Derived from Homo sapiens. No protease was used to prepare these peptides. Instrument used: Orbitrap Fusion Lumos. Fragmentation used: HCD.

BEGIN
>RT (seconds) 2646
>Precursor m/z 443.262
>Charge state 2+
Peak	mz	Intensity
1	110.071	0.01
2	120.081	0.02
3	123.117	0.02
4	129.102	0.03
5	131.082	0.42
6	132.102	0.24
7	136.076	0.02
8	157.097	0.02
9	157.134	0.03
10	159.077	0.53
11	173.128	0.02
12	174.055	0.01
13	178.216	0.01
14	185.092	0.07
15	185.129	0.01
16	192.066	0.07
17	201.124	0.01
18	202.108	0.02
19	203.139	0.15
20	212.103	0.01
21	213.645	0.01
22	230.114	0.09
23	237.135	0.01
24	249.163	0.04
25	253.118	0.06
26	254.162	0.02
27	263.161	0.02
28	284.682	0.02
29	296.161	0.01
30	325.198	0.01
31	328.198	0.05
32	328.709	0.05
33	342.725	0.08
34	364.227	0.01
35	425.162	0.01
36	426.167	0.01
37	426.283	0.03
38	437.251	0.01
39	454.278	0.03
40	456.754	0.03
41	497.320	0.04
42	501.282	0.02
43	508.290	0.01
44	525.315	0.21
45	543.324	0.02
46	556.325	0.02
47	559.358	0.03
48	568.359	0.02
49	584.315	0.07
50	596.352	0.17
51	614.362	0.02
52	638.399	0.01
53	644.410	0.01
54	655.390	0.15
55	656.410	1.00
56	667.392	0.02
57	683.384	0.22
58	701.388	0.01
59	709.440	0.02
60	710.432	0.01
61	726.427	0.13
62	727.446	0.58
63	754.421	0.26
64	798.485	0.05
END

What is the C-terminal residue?
It is leucine or isoleucine (L/I).

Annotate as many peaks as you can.
- y1+, 132.102
- y2+, 203.139
- y5+, 559.358
- y6+, 656.410
- y6++, 328.709
- y7+, 727.446
- y7++, 364.227
- y8+, 798.485
- b2+, 159.077
- b3+, 230.114
- b6+, 584.315
- b7+, 683.384
- b8+, 754.421
- y2-H2O+, 185.129
- y6-H2O+, 638.399
- y7-H2O+, 709.440
- b3-H2O+, 212.103
- a2+, 131.082
- a6+, 556.325
- a7+, 655.390
- a8+, 726.427
- internal TV-CO, 173.128
- internal TV, 201.124
- internal PR, 254.162
- internal APR, 325.198
- internal PRTV, 454.278
- internal PRTVA, 525.315

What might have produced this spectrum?
SAAPRTVAL (prob. 99%)

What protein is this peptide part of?
HLA class II histocompatibility antigen, DP beta 1 chain (HLA-DPB1, P04440), residues 7 to 15.

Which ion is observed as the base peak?
m/z 656.410: y6+, the last 6 residues (PRTVAL), charge 1+.

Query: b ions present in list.
b2, b3, b6, b7 and b8.

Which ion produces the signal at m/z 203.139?
Identity of m/z 203.139: y2+ - the last 2 residues (AL), charge 1+.